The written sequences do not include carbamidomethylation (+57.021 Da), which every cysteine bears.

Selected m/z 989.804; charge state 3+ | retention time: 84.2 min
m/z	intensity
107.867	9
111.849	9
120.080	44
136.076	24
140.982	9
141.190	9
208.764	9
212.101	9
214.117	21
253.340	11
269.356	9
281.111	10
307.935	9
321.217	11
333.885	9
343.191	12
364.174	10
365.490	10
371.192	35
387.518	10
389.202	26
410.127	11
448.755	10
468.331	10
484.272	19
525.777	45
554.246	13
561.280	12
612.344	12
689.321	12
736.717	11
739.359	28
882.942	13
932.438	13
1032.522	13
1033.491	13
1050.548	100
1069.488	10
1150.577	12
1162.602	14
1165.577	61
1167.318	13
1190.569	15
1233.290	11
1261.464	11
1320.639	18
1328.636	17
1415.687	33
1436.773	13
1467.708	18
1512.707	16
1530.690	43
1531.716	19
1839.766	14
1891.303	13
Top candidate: SSLTIQFVEGQ[Deamidated]FVDSYDPTIENTFTK
Match probability: 0.45
Other contenders: SSLTIQFVEGQFVDSYDPTIENTFTK as its M+1 isotope (0.20); SSLTIQ[Deamidated]FVEGQFVDSYDPTIENTFTK (0.20)
Source protein: GTP-binding protein Rheb (RHEB, Q15382) | Position in protein: 20-45 | Protein's organism: Homo sapiens | Observed mass: 2966.390 Da
Peaks accounted for for the first candidate: {"120.080": "immonium F", "136.076": "immonium Y", "371.192": "b4-H2O", "389.202": "b4", "484.272": "b5-H2O", "525.777": "y9^2", "612.344": "b6-H2O", "739.359": "y6", "1032.522": "y9-H2O", "1050.548": "y9", "1165.577": "y10", "1320.639": "b12-H2O", "1328.636": "y11", "1415.687": "y12", "1512.707": "y13-H2O", "1530.690": "y13"}

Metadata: organism=Homo sapiens. Cleaved with trypsin. Fragmented using HCD.